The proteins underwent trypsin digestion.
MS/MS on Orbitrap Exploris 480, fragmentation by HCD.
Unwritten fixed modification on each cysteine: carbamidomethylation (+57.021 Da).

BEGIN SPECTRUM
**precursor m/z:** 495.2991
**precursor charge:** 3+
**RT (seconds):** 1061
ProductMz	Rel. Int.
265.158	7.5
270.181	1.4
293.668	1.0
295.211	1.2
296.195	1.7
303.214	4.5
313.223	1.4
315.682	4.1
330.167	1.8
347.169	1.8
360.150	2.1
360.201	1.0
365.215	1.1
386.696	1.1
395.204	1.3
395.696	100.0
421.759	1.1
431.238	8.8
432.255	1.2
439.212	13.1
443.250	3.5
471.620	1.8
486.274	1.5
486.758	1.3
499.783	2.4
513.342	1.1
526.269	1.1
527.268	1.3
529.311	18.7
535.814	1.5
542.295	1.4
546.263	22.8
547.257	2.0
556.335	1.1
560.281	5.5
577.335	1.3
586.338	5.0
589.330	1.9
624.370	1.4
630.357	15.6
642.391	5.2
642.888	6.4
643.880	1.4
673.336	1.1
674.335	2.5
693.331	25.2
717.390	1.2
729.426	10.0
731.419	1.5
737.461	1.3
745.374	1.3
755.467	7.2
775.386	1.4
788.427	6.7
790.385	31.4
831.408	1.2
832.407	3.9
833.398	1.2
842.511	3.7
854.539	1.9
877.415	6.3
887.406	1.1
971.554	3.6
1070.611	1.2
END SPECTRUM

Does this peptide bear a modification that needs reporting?
Negative.

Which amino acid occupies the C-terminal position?
Arginine, written R.

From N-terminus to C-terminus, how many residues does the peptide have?
Number of residues: 13.

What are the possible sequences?
AKLTVEIVTPEKR 0.99

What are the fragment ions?
265.158 -> y4++, 295.211 -> b3-H2O+, 296.195 -> b3-NH3+, 303.214 -> y2+, 313.223 -> b3+, 315.682 -> y5++, 330.167 -> TVE internal, 365.215 -> y6++, 421.759 -> y7++, 432.255 -> y3+, 443.250 -> LTVE internal, 471.620 -> y12+++, 513.342 -> b5+, 529.311 -> y4+, 535.814 -> y9++, 577.335 -> y10-H2O++, 586.338 -> y10++, 624.370 -> b6-H2O+, 630.357 -> y5+, 729.426 -> y6+, 737.461 -> b7-H2O+, 755.467 -> b7+, 842.511 -> y7+, 854.539 -> b8+, 971.554 -> y8+, 1070.611 -> y9+